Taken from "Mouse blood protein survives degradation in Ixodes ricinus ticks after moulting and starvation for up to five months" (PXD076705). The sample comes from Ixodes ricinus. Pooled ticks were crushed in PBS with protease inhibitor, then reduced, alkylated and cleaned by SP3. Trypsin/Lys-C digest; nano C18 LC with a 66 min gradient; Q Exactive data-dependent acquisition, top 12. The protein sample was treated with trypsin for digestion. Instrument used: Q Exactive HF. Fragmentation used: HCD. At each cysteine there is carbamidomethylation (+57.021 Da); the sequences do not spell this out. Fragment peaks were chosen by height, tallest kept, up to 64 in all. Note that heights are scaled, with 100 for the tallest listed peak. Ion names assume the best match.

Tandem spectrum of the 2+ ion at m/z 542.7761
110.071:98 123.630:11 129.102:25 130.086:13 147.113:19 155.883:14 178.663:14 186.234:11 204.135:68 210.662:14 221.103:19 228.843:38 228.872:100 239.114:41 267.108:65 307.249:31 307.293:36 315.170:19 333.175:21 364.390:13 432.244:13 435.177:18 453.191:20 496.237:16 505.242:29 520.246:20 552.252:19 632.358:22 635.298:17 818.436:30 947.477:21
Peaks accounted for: 147.113 = y1+; 204.135 = y2+; 333.175 = y3+; 432.244 = y4+; 632.358 = y6+; 818.436 = y7+; 947.477 = y8+; 267.108 = b2+; 453.191 = b3+; 552.252 = b4+; 129.102 = y1-H2O+; 130.086 = y1-NH3+; 315.170 = y3-H2O+; 435.177 = b3-H2O+; 635.298 = b5-H2O+; 239.114 = a2+; 110.071 = imm(H)
Possible sequences:
1. HEWVTVEGK | almost certain, 99%
Elemental formula: C49H73N13O15
Calculated mass: 1083.5349 Da
Neutral mass: 1083.538 Da